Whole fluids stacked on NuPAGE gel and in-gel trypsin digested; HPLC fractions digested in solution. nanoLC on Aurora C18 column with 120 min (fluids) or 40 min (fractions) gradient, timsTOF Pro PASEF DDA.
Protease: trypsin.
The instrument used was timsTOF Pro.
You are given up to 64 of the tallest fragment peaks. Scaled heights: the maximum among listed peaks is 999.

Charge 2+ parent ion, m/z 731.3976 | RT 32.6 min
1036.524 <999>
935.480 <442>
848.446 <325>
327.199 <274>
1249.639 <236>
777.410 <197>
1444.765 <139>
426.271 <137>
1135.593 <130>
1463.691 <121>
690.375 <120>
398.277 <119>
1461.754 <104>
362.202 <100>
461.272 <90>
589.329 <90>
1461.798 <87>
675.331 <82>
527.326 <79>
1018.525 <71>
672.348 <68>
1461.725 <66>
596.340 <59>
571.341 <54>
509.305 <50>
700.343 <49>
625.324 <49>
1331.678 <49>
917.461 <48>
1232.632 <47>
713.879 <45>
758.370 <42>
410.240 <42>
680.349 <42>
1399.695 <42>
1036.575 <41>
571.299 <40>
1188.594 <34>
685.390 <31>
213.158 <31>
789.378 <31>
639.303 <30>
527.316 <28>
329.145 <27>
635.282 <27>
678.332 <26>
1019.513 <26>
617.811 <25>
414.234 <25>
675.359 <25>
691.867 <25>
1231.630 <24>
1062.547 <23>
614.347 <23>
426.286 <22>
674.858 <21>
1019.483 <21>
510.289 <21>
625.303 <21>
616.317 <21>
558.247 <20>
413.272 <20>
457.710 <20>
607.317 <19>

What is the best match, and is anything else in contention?
LVNVTSASTQVTNK, 99%

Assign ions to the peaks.
b_2	213.158
b_3	327.199
y_3	362.202
a_4	398.277
VNVT internal	414.234
b_4	426.271
y_4	461.272
b_5-H2O	509.305
b_5-NH3	510.289
b_5	527.316
y_5	589.329
b_6-H2O	596.340
b_6	614.347
y_12-H2O 2+	616.317
y_12 2+	625.324
y_13 2+	674.858
y_13 2+ 13C	675.359
b_7	685.390
y_6	690.375
y_7	777.410
y_8	848.446
y_9-H2O	917.461
y_9	935.480
y_10-H2O	1018.525
y_10-NH3	1019.513
y_10	1036.524
y_11	1135.593
y_12-H2O	1231.630
y_12	1249.639
y_13-NH3	1331.678
parent	1461.798

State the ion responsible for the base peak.
m/z 1036.524 = y_10; the last 10 residues (TSASTQVTNK), charge 1+.

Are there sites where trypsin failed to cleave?
Zero missed sites.

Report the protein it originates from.
Si:busm1-57f23.1 (A0A8C1K5L5, Cyprinus carpio), residues 73 to 86; number of other genes with the same peptide: 3.